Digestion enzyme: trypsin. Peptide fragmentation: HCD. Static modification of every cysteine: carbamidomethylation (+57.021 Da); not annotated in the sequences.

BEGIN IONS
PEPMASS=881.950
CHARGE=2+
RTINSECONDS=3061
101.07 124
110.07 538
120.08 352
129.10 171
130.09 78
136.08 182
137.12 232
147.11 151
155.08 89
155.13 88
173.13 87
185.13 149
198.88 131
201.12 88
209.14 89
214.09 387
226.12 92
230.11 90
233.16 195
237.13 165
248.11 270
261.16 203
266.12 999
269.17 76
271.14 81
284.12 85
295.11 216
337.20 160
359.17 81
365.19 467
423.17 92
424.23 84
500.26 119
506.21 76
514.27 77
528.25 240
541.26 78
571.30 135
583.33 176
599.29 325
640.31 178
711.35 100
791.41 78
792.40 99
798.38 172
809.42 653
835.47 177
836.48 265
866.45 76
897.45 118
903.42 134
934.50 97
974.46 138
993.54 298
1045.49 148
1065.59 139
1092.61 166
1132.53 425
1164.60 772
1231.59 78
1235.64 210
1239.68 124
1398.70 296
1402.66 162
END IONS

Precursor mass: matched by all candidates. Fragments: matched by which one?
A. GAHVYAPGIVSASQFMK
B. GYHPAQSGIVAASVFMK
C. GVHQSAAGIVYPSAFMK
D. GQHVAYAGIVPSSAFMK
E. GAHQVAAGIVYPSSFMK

A

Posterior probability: 99%
Identified fragments:
  147.11 y1
  640.31 y5
  711.35 y6
  798.38 y7
  897.45 y8
  1164.60 y11
  1235.64 y12
  1398.70 y13
  266.12 b3
  365.19 b4
  528.25 b5
  599.29 b6
  866.45 b9
  129.10 y1-H2O
  130.09 y1-NH3
  248.11 b3-H2O
  101.07 a2
  337.20 a4
  500.26 a5
  571.30 a6
  155.08 int(PG)
  209.14 int(HV-CO)
  226.12 int(APG)
  237.13 int(HV)
  110.07 imm(H)
  120.08 imm(F)
  136.08 imm(Y)